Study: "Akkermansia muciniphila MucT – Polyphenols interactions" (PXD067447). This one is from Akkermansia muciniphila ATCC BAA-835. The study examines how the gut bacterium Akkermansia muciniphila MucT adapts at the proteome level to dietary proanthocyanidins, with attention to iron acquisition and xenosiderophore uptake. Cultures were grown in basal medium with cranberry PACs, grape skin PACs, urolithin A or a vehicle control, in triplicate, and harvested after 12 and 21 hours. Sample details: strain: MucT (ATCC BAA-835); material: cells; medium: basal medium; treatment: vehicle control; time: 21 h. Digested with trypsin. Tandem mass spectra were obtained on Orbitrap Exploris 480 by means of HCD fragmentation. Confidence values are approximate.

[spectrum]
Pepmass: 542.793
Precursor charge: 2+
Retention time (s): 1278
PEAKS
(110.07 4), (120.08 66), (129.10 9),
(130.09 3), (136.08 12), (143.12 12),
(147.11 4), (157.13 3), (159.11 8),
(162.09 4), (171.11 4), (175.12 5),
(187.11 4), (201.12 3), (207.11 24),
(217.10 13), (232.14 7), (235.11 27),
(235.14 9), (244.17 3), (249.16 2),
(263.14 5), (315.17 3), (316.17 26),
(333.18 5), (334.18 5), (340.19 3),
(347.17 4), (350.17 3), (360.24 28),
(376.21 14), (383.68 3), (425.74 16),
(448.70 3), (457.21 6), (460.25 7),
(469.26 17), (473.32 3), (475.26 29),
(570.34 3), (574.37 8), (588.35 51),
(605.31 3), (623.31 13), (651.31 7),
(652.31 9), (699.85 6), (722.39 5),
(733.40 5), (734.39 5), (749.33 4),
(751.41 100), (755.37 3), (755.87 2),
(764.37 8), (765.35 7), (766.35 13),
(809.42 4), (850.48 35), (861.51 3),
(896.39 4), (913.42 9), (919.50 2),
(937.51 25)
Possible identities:
1) FSVYLDGRK (confident, 99%)
Modifications: none | Molecular formula: C50H77N13O14 | Theoretical neutral mass: 1083.5713 Da | Matched intensity: 75% | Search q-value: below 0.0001 | From protein: Glycosyl hydrolase family 98 putative carbohydrate binding module (Amuc_1438, B2UKY7) | Taxon: Akkermansia muciniphila | Residues the ladder does not order: G7-R8
Ions assigned: 120.08 [F immonium]; 129.10 [y1-H2O]; 130.09 [y1-NH3]; 136.08 [Y immonium]; 147.11 [y1]; 159.11 [int. SV-CO]; 187.11 [int. SV]; 207.11 [a2]; 217.10 [b2-H2O]; 235.11 [b2]; 235.14 [int. VY-CO]; 263.14 [int. VY]; 316.17 [b3-H2O]; 334.18 [b3]; 350.17 [int. SVY]; 360.24 [y3]; 376.21 [y6++]; 425.74 [y7++]; 460.25 [y8-H2O++]; 469.26 [y8++]; 475.26 [y4]; 570.34 [y5-H2O]; 588.35 [y5]; 733.40 [y6-H2O]; 734.39 [y6-NH3]; 751.41 [y6]; 850.48 [y7]; 919.50 [y8-H2O]; 937.51 [y8]